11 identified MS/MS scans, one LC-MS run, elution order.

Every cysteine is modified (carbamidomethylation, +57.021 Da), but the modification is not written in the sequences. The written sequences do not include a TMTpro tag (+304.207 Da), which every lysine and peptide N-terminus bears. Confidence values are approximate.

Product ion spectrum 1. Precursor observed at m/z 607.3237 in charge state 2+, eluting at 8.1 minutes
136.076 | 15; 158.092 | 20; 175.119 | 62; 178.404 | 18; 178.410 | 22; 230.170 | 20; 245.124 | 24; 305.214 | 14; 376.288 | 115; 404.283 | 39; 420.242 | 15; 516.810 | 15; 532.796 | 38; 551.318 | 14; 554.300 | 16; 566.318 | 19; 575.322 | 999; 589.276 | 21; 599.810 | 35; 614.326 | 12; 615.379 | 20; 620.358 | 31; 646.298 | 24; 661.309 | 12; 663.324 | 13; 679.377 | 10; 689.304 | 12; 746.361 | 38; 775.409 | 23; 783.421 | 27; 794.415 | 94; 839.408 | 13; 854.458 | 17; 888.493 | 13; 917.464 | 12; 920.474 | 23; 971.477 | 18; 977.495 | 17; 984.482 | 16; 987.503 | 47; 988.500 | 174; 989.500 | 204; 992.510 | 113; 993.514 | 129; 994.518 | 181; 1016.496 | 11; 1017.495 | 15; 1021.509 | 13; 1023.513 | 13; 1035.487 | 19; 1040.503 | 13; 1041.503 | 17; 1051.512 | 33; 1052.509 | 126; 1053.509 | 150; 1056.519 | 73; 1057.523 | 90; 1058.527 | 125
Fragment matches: 575.322 -> parent-CH4SO++; 376.288 -> a1; 175.119 -> y1; 404.283 -> b1; 746.361 -> y6-CH4SO; 245.124 -> y2-NH3; 646.298 -> y5-NH3; 775.409 -> b4-CH4SO; 615.379 -> b3-CH4SO; 158.092 -> y1-NH3; 305.214 -> cleaved tag; 551.318 -> b2; 888.493 -> b5-CH4SO; 1021.509 -> b6-H2O; 663.324 -> y5; 839.408 -> b4; 679.377 -> b3
Likeliest peptide: VM(ox)QCLSR
Confidence: fairly confident, 90%
Alternatives: none
Precursor error: +4.0 ppm
Measured neutral mass: 1212.633 Da

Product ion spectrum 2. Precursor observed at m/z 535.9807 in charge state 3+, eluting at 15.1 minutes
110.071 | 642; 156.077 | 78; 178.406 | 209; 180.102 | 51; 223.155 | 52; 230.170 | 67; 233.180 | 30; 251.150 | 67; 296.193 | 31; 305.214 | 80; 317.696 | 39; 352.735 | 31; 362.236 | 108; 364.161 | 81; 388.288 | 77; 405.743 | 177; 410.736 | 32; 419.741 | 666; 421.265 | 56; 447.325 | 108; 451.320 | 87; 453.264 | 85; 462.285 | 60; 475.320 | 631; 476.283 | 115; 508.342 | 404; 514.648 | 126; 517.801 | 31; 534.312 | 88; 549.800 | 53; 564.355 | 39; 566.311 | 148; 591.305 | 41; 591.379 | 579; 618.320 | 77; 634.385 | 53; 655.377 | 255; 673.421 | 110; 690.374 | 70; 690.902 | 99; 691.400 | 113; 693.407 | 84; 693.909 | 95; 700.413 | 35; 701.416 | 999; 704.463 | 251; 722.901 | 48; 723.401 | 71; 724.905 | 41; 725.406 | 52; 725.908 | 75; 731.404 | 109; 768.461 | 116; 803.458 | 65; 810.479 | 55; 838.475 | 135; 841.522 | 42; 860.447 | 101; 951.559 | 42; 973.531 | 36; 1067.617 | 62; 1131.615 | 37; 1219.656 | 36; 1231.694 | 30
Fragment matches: 701.416 -> b4; 419.741 -> b5++; 110.071 -> Imm-H; 475.320 -> b2; 591.379 -> y3-CH4SO; 508.342 -> y2; 655.377 -> y3; 704.463 -> y4-CH4SO; 566.311 -> y7++; 838.475 -> b5; 514.648 -> parent-CH4SO+++; 768.461 -> y4; 476.283 -> b6++; 673.421 -> a4; 447.325 -> a2; 362.236 -> b1; 534.312 -> y7-CH4SO++; 451.320 -> y1; 453.264 -> y5++; 364.161 -> internal PEH; 305.214 -> cleaved tag; 251.150 -> internal HL; 1067.617 -> y7-CH4SO; 421.265 -> y5-CH4SO++; 810.479 -> a5; 549.800 -> b7++; 223.155 -> internal HL-CO; 951.559 -> b6; 841.522 -> y5-CH4SO; 1131.615 -> y7; 410.736 -> b5-H2O++
Likeliest peptide: GIPEHLM(ox)GK
Confidence: confident, 99%
Alternatives: none
Precursor error: -0.2 ppm
Measured neutral mass: 1604.920 Da

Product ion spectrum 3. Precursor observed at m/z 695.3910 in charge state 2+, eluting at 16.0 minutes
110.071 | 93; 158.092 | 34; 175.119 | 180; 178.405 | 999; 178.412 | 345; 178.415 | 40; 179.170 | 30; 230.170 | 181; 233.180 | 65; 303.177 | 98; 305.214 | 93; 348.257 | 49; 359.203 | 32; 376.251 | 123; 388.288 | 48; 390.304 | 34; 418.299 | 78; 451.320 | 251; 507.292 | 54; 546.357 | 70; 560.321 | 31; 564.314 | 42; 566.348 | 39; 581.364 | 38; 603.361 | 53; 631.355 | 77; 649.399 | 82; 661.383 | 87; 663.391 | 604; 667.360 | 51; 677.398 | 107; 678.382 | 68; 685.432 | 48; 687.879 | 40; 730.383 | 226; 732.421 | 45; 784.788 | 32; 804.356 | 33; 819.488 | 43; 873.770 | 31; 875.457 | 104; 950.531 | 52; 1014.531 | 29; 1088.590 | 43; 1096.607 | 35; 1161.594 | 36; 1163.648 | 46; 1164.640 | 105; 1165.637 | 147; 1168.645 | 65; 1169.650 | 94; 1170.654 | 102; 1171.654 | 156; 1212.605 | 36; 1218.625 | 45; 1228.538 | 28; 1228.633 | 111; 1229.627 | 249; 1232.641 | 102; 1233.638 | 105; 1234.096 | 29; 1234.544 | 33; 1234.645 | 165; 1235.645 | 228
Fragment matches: 663.391 -> parent-CH4SO++; 451.320 -> y1; 376.251 -> b1; 677.398 -> b4; 875.457 -> b6-CH4SO; 305.214 -> cleaved tag; 649.399 -> a4; 507.292 -> b2; 950.531 -> y6-CH4SO; 348.257 -> a1; 819.488 -> y5-CH4SO; 564.314 -> b3; 566.348 -> y2; 1014.531 -> y6
Likeliest peptide: AMGIM(ox)DK
Confidence: fairly confident, 90%
Alternatives: none
Precursor error: +1.6 ppm
Measured neutral mass: 1388.767 Da

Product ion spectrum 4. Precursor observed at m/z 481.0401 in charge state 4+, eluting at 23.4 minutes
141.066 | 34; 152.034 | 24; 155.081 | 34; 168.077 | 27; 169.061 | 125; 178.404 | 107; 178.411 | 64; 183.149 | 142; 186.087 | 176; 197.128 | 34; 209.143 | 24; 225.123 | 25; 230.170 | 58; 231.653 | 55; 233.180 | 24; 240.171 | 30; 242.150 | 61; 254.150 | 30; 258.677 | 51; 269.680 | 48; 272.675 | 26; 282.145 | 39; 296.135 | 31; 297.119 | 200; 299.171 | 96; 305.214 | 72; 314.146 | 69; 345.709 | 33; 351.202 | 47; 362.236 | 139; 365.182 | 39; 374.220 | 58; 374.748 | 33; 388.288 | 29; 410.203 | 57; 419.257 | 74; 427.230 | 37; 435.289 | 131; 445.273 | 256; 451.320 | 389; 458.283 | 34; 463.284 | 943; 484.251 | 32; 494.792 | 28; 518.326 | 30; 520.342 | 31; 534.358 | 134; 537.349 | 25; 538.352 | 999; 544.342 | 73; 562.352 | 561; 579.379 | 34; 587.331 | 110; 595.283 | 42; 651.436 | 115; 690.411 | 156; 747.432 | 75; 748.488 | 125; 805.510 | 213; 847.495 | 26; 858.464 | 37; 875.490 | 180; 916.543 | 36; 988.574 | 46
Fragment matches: 538.352 -> y2; 463.284 -> b2; 562.352 -> b3; 451.320 -> y1; 445.273 -> b2-H2O; 805.510 -> y5; 875.490 -> b6; 186.087 -> internal QG; 690.411 -> b4; 362.236 -> b1; 534.358 -> a3; 435.289 -> a2; 748.488 -> y4; 651.436 -> y3; 299.171 -> internal GQL; 747.432 -> b5; 544.342 -> b3-H2O; 305.214 -> cleaved tag; 314.146 -> internal QGQ; 242.150 -> internal QL; 269.680 -> y2++; 988.574 -> b7; 858.464 -> b6-NH3; 427.230 -> internal QGQL; 916.543 -> y6-NH3; 155.081 -> internal GP; 458.283 -> y6-H2O++; 374.748 -> y4++; 520.342 -> y2-H2O; 847.495 -> a6
Likeliest peptide: GTVQGQLQGPISK
Confidence: confident, 99%
Alternatives: none
Precursor error: +1.2 ppm
Measured neutral mass: 1920.131 Da

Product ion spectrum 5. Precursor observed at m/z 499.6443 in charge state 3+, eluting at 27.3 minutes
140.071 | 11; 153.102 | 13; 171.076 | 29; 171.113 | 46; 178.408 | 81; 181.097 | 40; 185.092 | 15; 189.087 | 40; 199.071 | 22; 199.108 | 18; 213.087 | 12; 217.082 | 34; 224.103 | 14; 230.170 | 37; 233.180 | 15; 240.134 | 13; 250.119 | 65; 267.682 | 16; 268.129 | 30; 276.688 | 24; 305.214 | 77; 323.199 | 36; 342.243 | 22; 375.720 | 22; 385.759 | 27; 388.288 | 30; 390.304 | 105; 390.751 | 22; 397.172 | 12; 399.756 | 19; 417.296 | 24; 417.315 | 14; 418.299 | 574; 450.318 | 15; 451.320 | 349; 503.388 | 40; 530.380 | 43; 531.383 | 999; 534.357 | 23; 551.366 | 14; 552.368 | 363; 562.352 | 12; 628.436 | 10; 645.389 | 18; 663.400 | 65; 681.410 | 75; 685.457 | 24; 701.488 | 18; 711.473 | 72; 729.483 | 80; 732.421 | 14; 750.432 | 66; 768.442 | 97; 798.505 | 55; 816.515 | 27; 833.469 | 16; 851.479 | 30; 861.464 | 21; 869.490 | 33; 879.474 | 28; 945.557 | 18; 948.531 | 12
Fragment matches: 531.383 -> b2; 418.299 -> b1; 552.368 -> y2; 451.320 -> y1; 390.304 -> a1; 768.442 -> y4; 729.483 -> b4; 305.214 -> cleaved tag; 681.410 -> y3; 711.473 -> b4-H2O; 750.432 -> y4-H2O; 663.400 -> y3-H2O; 798.505 -> b5-H2O; 171.113 -> internal PT-CO; 503.388 -> a2; 181.097 -> internal PT-H2O; 189.087 -> internal TS; 217.082 -> internal SE; 869.490 -> y5; 851.479 -> y5-H2O; 171.076 -> internal TS-H2O; 816.515 -> b5; 276.688 -> y2++; 534.357 -> y2-H2O; 375.720 -> y4-H2O++; 199.071 -> internal SE-H2O; 701.488 -> a4; 199.108 -> internal PT; 945.557 -> b6; 267.682 -> y2-H2O++; 948.531 -> y6-H2O; 628.436 -> b3
Likeliest peptide: ILPTSETK
Confidence: confident, 99%
Alternatives: none
Precursor error: +0.3 ppm
Measured neutral mass: 1495.911 Da

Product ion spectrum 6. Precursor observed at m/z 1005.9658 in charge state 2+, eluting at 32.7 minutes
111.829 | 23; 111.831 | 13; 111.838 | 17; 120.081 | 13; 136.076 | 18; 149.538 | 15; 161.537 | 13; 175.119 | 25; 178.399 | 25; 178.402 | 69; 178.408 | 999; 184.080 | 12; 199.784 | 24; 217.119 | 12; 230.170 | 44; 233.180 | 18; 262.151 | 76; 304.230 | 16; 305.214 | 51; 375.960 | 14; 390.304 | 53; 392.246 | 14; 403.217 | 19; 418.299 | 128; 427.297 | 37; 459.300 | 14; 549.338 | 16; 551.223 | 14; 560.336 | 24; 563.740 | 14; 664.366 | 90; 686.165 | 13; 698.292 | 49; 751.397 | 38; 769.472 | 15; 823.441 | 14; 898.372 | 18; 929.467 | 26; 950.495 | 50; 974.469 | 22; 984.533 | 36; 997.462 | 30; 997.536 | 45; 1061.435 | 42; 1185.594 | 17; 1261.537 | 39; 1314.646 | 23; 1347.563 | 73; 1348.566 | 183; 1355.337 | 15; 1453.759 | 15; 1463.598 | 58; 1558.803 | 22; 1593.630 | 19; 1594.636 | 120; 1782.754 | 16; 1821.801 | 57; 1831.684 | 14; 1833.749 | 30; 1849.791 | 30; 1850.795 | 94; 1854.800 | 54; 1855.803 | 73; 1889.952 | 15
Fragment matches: 418.299 -> b1; 664.366 -> b3; 262.151 -> y2; 1347.563 -> y11; 390.304 -> a1; 305.214 -> cleaved tag; 950.495 -> b6; 698.292 -> y5; 1061.435 -> y8; 751.397 -> b4; 175.119 -> y1; 1593.630 -> y13; 136.076 -> Imm-Y; 898.372 -> y7; 549.338 -> b2; 551.223 -> y4; 120.081 -> Imm-F
Likeliest peptide: IMDSAQYAEFCESR
Confidence: confident, 99%
Alternatives: none
Precursor error: +1.1 ppm
Measured neutral mass: 2009.917 Da

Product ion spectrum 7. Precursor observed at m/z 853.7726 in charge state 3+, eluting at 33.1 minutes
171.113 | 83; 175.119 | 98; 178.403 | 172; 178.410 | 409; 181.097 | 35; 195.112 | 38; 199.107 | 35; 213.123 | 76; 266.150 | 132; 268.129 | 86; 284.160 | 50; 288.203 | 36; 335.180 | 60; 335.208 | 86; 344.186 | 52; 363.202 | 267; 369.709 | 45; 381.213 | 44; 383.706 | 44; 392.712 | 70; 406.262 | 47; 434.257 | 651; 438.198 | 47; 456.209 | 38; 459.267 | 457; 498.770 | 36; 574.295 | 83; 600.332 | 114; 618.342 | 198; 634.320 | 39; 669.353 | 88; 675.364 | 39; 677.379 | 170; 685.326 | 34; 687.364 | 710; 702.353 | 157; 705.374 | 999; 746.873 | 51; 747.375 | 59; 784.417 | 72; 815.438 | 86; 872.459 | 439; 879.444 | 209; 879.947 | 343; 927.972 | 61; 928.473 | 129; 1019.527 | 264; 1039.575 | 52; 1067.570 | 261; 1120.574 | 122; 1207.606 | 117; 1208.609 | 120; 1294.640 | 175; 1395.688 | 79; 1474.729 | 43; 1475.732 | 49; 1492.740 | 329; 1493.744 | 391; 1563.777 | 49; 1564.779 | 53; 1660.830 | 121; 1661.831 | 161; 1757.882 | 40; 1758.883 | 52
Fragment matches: 705.374 -> b4; 687.364 -> b4-H2O; 434.257 -> b1; 459.267 -> y4; 872.459 -> y8; 1493.744 -> y14 13C; 879.947 -> y17++ 13C; 1492.740 -> y14; 363.202 -> internal PPPA; 1019.527 -> y9; 1067.570 -> b8; 879.444 -> y17++; 618.342 -> b3; 1294.640 -> y12; 677.379 -> a4; 1661.831 -> y16 13C; 702.353 -> y6; 266.150 -> internal PPA; 928.473 -> y18++ 13C; 1120.574 -> y10; 1660.830 -> y16; 1208.609 -> y11 13C; 1207.606 -> y11; 600.332 -> b3-H2O; 175.119 -> y1; 815.438 -> y7; 574.295 -> y5; 171.113 -> internal GL; 1395.688 -> y13; 784.417 -> b5-H2O; 927.972 -> y18++; 747.375 -> y14++ 13C; 1564.779 -> y15 13C; 1758.883 -> y17 13C; 1039.575 -> a8; 746.873 -> y14++; 1475.732 -> y14-H2O 13C; 1563.777 -> y15; 406.262 -> a1; 1474.729 -> y14-H2O; 1757.882 -> y17; 195.112 -> internal PP; 288.203 -> y2; 199.107 -> internal PT; 181.097 -> internal PT-H2O; 685.326 -> y6-NH3
Likeliest peptide: EPSSPPPAPTSSTFGLQDGNLR
Confidence: confident, 99%
Alternatives: none
Precursor error: +0.9 ppm
Measured neutral mass: 2558.296 Da

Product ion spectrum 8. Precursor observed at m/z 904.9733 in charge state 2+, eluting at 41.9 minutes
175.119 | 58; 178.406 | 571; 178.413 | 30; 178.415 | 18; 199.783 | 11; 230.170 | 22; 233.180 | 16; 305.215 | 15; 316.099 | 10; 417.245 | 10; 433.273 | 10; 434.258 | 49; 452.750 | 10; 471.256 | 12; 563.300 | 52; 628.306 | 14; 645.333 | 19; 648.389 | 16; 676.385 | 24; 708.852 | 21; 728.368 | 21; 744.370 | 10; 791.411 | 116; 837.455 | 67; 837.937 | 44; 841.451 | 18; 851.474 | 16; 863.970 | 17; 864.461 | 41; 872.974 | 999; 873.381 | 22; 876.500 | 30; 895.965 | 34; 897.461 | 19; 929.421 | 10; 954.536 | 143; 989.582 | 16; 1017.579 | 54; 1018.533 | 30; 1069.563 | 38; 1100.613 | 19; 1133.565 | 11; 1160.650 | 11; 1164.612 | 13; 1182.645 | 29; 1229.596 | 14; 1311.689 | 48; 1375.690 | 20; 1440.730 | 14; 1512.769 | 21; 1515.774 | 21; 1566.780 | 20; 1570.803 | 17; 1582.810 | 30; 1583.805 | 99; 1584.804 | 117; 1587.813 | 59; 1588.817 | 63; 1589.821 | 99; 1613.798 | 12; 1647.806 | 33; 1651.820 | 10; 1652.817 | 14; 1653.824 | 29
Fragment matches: 872.974 -> parent-CH4SO++; 954.536 -> y8-CH4SO; 791.411 -> b4; 175.119 -> y1; 1017.579 -> b6; 563.300 -> b2; 434.258 -> b1; 1311.689 -> y11-CH4SO; 1069.563 -> y9-CH4SO; 895.965 -> parent-H2O++; 1018.533 -> y8; 1182.645 -> y10-CH4SO; 676.385 -> b3; 728.368 -> y6-CH4SO; 1375.690 -> y11; 1100.613 -> b7-CH4SO; 645.333 -> y5; 841.451 -> y7-CH4SO; 989.582 -> a6; 648.389 -> a3; 305.215 -> cleaved tag; 628.306 -> y5-NH3; 1164.612 -> b7; 1133.565 -> y9; 417.245 -> y3
Likeliest peptide: EEIDILM(ox)NNIER
Confidence: fairly confident, 90%
Alternatives: none
Precursor error: +0.5 ppm
Measured neutral mass: 1807.932 Da

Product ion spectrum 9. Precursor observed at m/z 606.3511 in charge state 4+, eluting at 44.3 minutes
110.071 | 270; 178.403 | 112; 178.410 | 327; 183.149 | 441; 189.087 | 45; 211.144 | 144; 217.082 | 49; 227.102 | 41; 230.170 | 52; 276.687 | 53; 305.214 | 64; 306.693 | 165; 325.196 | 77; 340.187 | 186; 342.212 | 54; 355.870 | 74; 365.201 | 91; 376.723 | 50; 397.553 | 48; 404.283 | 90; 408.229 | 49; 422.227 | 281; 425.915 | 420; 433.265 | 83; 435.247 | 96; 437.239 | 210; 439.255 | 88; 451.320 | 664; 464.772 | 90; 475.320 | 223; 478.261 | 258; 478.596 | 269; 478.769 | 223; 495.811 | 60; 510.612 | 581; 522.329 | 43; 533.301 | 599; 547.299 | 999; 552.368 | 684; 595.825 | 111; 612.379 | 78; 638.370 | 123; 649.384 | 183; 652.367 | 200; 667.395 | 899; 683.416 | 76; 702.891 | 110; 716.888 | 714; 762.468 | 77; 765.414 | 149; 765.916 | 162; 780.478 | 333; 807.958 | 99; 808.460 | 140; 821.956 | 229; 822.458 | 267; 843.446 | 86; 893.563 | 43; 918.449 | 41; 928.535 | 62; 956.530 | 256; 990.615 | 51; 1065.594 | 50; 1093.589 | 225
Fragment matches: 547.299 -> b7++; 667.395 -> y3; 716.888 -> b10++; 552.368 -> y2; 451.320 -> y1; 510.612 -> b11+++; 183.149 -> internal PL-CO; 780.478 -> y4; 422.227 -> b5++; 110.071 -> Imm-H; 478.596 -> b10+++ 13C; 822.458 -> b12++ 13C; 478.261 -> b10+++; 956.530 -> b6; 821.956 -> b12++; 1093.589 -> b7; 478.769 -> b6++; 475.320 -> b2; 437.239 -> internal PLEP; 652.367 -> b9++; 340.187 -> internal PLE; 649.384 -> y3-H2O; 306.693 -> b3++; 765.916 -> b11++ 13C; 765.414 -> b11++; 211.144 -> internal PL; 595.825 -> b8++; 435.247 -> b9+++; 365.201 -> b7+++; 404.283 -> b1; 439.255 -> internal PLLD; 843.446 -> b5; 612.379 -> b3; 325.196 -> y3-H2O++; 762.468 -> y4-H2O; 683.416 -> b4; 305.214 -> cleaved tag; 928.535 -> a6; 495.811 -> y6++; 342.212 -> b4++; 276.687 -> y2++; 990.615 -> y6; 1065.594 -> a7; 217.082 -> internal DT; 397.553 -> b8+++; 189.087 -> internal DT-CO; 893.563 -> y5; 227.102 -> internal EP
Likeliest peptide: VAHACLHPLEPLLDTK
Confidence: confident, 99%
Alternatives: none
Precursor error: +2.2 ppm
Measured neutral mass: 2421.375 Da

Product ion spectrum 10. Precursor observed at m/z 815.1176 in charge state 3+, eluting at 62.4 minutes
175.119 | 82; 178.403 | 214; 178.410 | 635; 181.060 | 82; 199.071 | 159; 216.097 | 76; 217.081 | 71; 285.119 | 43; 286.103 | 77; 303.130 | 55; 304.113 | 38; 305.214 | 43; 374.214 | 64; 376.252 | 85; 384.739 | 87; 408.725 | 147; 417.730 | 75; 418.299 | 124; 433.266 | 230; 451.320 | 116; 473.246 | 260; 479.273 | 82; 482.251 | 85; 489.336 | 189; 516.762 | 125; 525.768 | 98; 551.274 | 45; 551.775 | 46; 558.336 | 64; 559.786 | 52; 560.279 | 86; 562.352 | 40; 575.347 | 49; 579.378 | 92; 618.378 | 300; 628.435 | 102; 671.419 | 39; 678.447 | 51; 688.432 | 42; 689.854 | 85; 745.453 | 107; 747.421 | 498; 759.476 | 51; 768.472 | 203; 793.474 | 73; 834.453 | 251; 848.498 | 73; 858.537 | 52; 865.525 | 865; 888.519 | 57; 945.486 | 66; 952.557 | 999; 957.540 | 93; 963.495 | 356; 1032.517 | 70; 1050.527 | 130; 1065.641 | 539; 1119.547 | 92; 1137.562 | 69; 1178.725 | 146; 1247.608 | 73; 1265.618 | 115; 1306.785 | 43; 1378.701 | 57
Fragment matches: 952.557 -> y9; 865.525 -> y8; 1065.641 -> y10; 747.421 -> b4; 963.495 -> b6; 618.378 -> b3; 834.453 -> b5; 433.266 -> y8++; 768.472 -> y7; 489.336 -> b2; 199.071 -> internal ES-H2O; 1178.725 -> y11; 1050.527 -> b7; 1265.618 -> b9; 1119.547 -> b8-H2O; 384.739 -> y7++; 376.252 -> b1; 175.119 -> y1; 286.103 -> internal SES-H2O; 216.097 -> internal SQ; 848.498 -> y8-NH3; 1247.608 -> b9-H2O; 217.081 -> internal ES; 1032.517 -> b7-H2O; 1137.562 -> b8; 945.486 -> b6-H2O; 558.336 -> y5; 1378.701 -> b10; 303.130 -> internal SSQ; 1306.785 -> y12; 305.214 -> cleaved tag; 285.119 -> internal SSQ-H2O; 671.419 -> y6; 304.113 -> internal SES
Likeliest peptide: ALEESESSQLISPPLAQAIR
Confidence: confident, 99%
Alternatives: none
Precursor error: +0.8 ppm
Measured neutral mass: 2442.331 Da

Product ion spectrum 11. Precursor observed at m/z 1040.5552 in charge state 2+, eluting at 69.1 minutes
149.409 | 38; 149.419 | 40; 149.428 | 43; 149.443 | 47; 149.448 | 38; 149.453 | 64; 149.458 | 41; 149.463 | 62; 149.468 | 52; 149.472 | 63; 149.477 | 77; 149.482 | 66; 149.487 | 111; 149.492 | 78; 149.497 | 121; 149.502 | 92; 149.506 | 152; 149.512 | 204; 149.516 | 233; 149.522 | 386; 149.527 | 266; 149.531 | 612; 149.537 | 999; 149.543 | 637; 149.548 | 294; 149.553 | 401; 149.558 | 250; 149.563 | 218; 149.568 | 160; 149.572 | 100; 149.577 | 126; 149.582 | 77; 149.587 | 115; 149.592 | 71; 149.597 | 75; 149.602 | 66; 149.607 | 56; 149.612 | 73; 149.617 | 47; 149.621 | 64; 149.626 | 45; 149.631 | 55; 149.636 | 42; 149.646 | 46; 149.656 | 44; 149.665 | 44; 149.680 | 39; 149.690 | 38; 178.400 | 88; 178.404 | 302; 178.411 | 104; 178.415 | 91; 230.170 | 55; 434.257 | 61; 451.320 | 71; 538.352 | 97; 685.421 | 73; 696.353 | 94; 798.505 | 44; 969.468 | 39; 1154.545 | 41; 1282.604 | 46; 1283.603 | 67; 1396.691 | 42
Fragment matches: 538.352 -> y2; 696.353 -> b3; 685.421 -> y3; 451.320 -> y1; 1283.603 -> b8 13C; 434.257 -> b1; 1282.604 -> b8; 798.505 -> y4; 1154.545 -> b7
Likeliest peptide: EFDTNGWQLFSK
Confidence: fairly confident, 90%
Alternatives: none
Precursor error: +1.7 ppm
Measured neutral mass: 2079.096 Da

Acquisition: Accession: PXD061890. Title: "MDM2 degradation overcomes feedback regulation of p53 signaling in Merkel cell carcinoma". Sample origin: Homo sapiens. The protease used was trypsin. The measurements used Orbitrap Fusion Lumos as the mass spectrometer and HCD for fragmentation.